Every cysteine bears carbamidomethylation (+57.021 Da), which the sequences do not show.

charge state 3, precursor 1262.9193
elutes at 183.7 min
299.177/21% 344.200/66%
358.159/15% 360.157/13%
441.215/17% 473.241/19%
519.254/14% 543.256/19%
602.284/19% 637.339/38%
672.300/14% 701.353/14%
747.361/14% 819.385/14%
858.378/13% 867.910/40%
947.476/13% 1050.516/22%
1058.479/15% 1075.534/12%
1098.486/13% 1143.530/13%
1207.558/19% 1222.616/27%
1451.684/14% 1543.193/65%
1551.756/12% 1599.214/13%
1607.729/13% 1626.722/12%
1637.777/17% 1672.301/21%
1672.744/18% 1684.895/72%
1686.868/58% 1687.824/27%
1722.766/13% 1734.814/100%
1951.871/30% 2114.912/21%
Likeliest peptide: VLMVEEPSMNLEWLYGCPPPYHTFEEPVYMK selected as M+1
Assignment confidence: high, 90%
Other possibilities: none in contention
Monoisotopic mass: 3784.7326 Da
Share of listed intensity explained: 57%
Cleavages seen: 11 of 30
Protein match: Cytochrome c oxidase subunit 1 (MT-CO1, P00395)
Position in protein: 482-512
Taxon: Homo sapiens
Precursor neutral mass: 3785.736 Da (M+1 peak)
Peak labels:
299.177/21% [?] 344.200/66% [b3]
358.159/15% [internal-VEE] 360.157/13% [internal-MVE]
441.215/17% [y3] 473.241/19% [internal-LMVE]
519.254/14% [?] 543.256/19% [internal-NLEW]
602.284/19% [?] 637.339/38% [y5]
672.300/14% [internal-PSMNLE] 701.353/14% [b6]
747.361/14% [?] 819.385/14% [y13++]
858.378/13% [?] 867.910/40% [y14++]
947.476/13% [?] 1050.516/22% [?]
1058.479/15% [?] 1075.534/12% [?]
1098.486/13% [?] 1143.530/13% [y9]
1207.558/19% [y19++] 1222.616/27% [?]
1451.684/14% [?] 1543.193/65% [y25++]
1551.756/12% [?] 1599.214/13% [y26-NH3++]
1607.729/13% [y26++] 1626.722/12% [?]
1637.777/17% [y13] 1672.301/21% [?]
1672.744/18% [?] 1684.895/72% [?]
1686.868/58% [?] 1687.824/27% [?]
1722.766/13% [?] 1734.814/100% [y14]
1951.871/30% [y16] 2114.912/21% [y17]

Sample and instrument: Sample source (organism): Homo sapiens. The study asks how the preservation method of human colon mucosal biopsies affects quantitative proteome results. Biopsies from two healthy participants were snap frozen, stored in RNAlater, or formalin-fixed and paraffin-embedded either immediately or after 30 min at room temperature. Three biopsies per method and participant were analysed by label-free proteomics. Sample conditions: material: colon mucosal biopsy (sigmoid colon); clinical group: healthy; treatment: snap frozen; time: 0 min before stabilization; method: label-free nanoLC-MS/MS, Q Exactive Plus, positive HCD. Enzyme: trypsin. MS2 fragmentation method: HCD.